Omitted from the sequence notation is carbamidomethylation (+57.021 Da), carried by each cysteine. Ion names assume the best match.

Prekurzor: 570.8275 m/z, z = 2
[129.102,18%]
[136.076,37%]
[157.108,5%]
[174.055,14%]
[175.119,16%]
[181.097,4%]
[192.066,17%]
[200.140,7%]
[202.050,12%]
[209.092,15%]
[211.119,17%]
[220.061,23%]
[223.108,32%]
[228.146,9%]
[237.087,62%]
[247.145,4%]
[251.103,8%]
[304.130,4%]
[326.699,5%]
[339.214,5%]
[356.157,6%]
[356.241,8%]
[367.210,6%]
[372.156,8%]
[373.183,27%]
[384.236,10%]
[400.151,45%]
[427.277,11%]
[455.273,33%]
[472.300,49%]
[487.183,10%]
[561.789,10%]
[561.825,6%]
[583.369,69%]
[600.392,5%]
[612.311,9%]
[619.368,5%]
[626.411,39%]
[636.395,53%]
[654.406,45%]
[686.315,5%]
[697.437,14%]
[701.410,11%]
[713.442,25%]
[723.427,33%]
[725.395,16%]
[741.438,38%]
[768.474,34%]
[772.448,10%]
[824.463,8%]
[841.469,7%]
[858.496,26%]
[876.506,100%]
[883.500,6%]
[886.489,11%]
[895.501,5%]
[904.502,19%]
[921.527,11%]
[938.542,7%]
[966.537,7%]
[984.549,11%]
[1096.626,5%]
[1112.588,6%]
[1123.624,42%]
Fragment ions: y1 +R at 175.12 | y7 at 697.44 | y8 +A at 768.47 | y9 +D at 883.50 | y10 +T at 984.55 | b3 +RTD at 373.18 | b6 +APA at 612.31 | b7 +I at 725.40 | b8 +V at 824.46 | b9 +A at 895.50 | b10 +A at 966.54 | y1-H2O at 157.11 | y2-H2O at 228.15 | b3-NH3 at 356.16 | a10 at 938.54 | p-H2O²⁺ at 561.83
Top hit: RTDAPAIVAAR
Confidence: 90%
PTMs: none; Formula: C48H85N17O15; Backbone bonds with an ion: 9 of 10; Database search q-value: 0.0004; From protein: Ubiquinone biosynthesis monooxygenase COQ6, mitochondrial (coq-6, O01884); Residues: 416-426; Species: Caenorhabditis elegans; Neutral mass: 1139.640 Da; Termini: one end was not made by the enzyme; Order taken from the database: P5-A6

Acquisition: Species of origin: Caenorhabditis elegans. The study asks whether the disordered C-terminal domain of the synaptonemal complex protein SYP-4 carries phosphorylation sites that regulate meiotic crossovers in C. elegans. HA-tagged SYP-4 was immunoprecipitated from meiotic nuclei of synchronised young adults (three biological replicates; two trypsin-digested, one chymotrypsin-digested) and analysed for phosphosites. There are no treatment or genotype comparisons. Proteins were proteolysed with chymotrypsin.